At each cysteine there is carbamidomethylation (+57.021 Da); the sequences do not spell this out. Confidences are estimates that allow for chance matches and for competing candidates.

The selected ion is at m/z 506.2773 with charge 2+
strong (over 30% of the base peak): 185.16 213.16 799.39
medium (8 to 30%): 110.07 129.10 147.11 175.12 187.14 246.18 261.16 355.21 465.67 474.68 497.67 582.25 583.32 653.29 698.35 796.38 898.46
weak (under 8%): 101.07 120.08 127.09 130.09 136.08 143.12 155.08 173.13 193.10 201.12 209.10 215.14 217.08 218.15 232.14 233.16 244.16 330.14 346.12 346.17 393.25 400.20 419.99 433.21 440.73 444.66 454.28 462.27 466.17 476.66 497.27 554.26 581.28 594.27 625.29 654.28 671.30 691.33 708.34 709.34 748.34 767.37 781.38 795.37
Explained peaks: y1 +K at 147.11 | y2 +A at 218.15 | y3 +H at 355.21 | y4 +V at 454.28 | y5 +E at 583.32 | y6 +D at 698.35 | y7 +T at 799.39 | y7++ at 400.20 | y8 +V at 898.46 | b2 +LV at 213.16 | y1-H2O at 129.10 | y1-NH3 at 130.09 | y2-NH3 at 201.12 | y7-H2O at 781.38 | y8-H2O++ at 440.73 | a2 at 185.16 | parent-H2O++ at 497.27 | HA internal at 209.10 | TD internal at 217.08 | TDE internal at 346.12 | Imm-H at 110.07
Best hit: LVTDEVHAK (very strong)
Formula: C44H74N12O15
Error: +0.4 ppm
Explained intensity: 58%
Bond coverage: 8 of 8
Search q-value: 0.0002
Protein match: NADH:flavin oxidoreductase/NADH oxidase N-terminal domain-containing protein (Mp_5g09670, A0AAF6BGP0)
Protein positions: 87-95
Taxon: Marchantia polymorpha
Precursor neutral mass: 1010.540 Da

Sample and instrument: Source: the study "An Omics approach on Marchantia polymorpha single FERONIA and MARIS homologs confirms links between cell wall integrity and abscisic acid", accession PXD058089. The sample analysed here came from Marchantia polymorpha. Experimental condition: run type: fraction series; material: thallus with rhizoids; pooled conditions: Tak-1, Tak-2, Mpfer-1, Mpmri-1; extract: strong cation exchange fractionation; fraction: SCX fraction 6. Proteolytic enzyme: trypsin. Data were collected with HCD fragmentation on Q Exactive Plus.